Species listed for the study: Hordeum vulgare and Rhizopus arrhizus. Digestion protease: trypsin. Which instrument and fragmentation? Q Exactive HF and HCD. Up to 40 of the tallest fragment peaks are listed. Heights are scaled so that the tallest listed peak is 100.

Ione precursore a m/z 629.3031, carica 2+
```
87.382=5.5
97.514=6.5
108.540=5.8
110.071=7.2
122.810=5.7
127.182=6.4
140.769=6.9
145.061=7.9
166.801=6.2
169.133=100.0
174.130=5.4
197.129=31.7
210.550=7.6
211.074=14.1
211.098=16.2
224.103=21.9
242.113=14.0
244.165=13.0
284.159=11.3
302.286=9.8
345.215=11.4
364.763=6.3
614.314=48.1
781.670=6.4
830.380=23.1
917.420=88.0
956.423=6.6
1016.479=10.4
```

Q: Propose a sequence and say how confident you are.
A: GSPVSSEPGDTPK (0.99)

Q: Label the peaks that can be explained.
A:
145.061: b(2)
169.133: internal PV-CO
197.129: internal PV
224.103: b(3)-H2O
242.113: b(3)
244.165: y(2)
284.159: internal SPV
345.215: y(3)
614.314: y(6)
830.380: y(8)
917.420: y(9)
1016.479: y(10)

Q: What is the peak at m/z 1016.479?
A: The m/z 1016.479 peak is y(10), meaning the last 10 residues (VSSEPGDTPK), charge 1+.

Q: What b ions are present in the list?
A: b2 and b3.

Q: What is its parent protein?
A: Alpha-amylase/trypsin inhibitor CMa (IAT1, P28041, Hordeum vulgare), residues 59 to 71.

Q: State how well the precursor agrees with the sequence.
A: From the calculated m/z, 629.3015, an error of +2.5 ppm follows.